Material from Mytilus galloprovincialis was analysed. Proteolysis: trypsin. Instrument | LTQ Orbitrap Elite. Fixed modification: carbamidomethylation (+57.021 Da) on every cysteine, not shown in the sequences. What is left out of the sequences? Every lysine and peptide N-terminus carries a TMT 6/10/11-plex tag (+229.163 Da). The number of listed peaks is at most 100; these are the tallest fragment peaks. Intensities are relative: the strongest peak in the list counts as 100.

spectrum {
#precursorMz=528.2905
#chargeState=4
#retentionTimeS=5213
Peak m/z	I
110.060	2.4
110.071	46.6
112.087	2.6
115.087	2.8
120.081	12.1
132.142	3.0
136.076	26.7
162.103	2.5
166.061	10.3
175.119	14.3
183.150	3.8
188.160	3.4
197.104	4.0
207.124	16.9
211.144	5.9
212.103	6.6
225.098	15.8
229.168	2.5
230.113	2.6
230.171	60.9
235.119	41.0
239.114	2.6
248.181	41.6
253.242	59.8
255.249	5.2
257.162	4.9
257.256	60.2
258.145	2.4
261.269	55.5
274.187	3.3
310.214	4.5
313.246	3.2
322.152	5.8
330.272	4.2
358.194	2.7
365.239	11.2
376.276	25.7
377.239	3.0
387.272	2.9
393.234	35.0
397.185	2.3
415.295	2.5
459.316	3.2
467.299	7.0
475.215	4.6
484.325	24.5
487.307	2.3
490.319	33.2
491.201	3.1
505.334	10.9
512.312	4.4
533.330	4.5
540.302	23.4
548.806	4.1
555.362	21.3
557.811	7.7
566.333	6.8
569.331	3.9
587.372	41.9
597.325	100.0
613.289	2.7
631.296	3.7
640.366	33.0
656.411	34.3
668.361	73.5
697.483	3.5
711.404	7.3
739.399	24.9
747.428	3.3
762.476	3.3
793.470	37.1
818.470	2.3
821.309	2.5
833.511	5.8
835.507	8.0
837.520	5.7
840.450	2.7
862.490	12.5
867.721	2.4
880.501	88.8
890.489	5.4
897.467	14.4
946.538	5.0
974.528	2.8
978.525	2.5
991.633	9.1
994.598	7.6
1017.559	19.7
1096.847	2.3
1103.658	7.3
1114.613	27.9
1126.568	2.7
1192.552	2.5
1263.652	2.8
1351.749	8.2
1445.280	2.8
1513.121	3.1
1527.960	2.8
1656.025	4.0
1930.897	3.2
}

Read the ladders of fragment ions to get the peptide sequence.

The neutral mass of the precursor (m/z 528.2905, 4+) is 2109.133 Da.

y series, read from the C-terminus, beginning at water plus a proton (19.018):
y1 175.119: +156.101 = R
y2 274.187: +99.068 = V
y3 387.272: +113.085 = L/I
y4 484.325: +97.053 = P
y5 555.362: +71.037 = A
y6 656.411: +101.049 = T
y7 793.470: +137.059 = H
y8 880.501: +87.031 = S
y9 1017.559: +137.058 = H
y10 1114.613: +97.054 = P
Going from the last y ion to the whole peptide (MH+): 995.53 = residues not identified by this step

The b series is read from the N-terminus and starts from a proton (1.007):
b1 393.234: +392.227 = Y with the terminal +229.16
b2 540.302: +147.068 = F
b3 597.325: +57.023 = G
b4 668.361: +71.036 = A
b5 739.399: +71.038 = A
b6 840.450: +101.051 = T
b7 897.467: +57.017 = G

b 897.467 plus y 1114.613 differs from the neutral mass plus two protons by 99.07 = V

With a calculated mass of 2109.132 Da, YFGAATGVPHSHTAPLVR is the matched peptide. The ladders do not distinguish L from I.

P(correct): 0.99
Fragment ions:
- 110.071: immonium H
- 112.087: immonium R-NH3
- 120.081: immonium F
- 136.076: immonium Y
- 175.119: y1+
- 183.150: int PL-CO
- 197.104: int HS-CO
- 207.124: int PH-CO
- 211.144: int PL
- 212.103: int ATG-H2O
- 225.098: int HS
- 230.113: int ATG
- 230.171: tag ion
- 235.119: int PH
- 239.114: int HT
- 257.162: y2-NH3+
- 258.145: int TGV
- 274.187: y2+
- 310.214: int PLV
- 322.152: int PHS
- 365.239: a1+
- 387.272: y3+
- 393.234: b1+
- 397.185: int SHTA
- 467.299: y4-NH3+
- 484.325: y4+
- 512.312: a2+
- 540.302: b2+
- 548.806: y10-H2O++
- 555.362: y5+
- 557.811: y10++
- 569.331: a3+
- 597.325: b3+
- 631.296: int PHSHTA
- 640.366: a4+
- 656.411: y6+
- 668.361: b4+
- 711.404: a5+
- 739.399: b5+
- 793.470: y7+
- 840.450: b6+
- 862.490: y8-H2O+
- 880.501: y8+
- 897.467: b7+
- 978.525: b8-H2O+
- 1017.559: y9+
- 1114.613: y10+